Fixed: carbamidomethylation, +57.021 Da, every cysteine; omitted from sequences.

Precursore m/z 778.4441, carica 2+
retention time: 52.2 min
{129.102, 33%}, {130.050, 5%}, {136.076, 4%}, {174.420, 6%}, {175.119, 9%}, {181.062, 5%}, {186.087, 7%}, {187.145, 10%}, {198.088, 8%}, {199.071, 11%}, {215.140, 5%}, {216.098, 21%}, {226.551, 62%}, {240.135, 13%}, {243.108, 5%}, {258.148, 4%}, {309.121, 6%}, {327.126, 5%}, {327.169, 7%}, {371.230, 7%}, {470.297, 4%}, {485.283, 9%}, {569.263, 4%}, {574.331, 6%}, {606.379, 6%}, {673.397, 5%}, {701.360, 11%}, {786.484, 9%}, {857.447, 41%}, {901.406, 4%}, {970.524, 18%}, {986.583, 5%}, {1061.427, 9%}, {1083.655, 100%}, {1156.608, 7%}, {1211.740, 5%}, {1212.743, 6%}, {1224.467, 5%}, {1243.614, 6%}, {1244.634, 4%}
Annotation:
* 175.119 = y1
* 574.331 = y6
* 673.397 = y7
* 786.484 = y8
* 986.583 = y10
* 1083.655 = y11
* 1211.740 = y12
* 606.379 = y12 2+
* 130.050 = b1
* 485.283 = y10-NH3 2+
* 199.071 = b2-H2O
* 327.126 = b3-H2O
* 1212.743 = y12 isotope
Peptide call: [Acetyl]-SSQKPTVLVIGATGR
Confidence in the match: 0.99
Calculated monoisotopic mass: 1554.8730 Da | Mass error: +0.4 ppm | Cleavages seen: 8 of 14 | Source protein: NAD-binding protein (FOMPIDRAFT_135765, S8E9E2) | Position in protein: 2-16 | Observed mass: 1554.874 Da | Order not fixed by the main ion series: S2-Q3, T6-V7, I10-G14

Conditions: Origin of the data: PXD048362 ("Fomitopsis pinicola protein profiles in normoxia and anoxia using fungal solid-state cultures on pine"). Material from Fomitopsis pinicola was analysed. Cleavage enzyme: trypsin. Instrument = Orbitrap Exploris 480.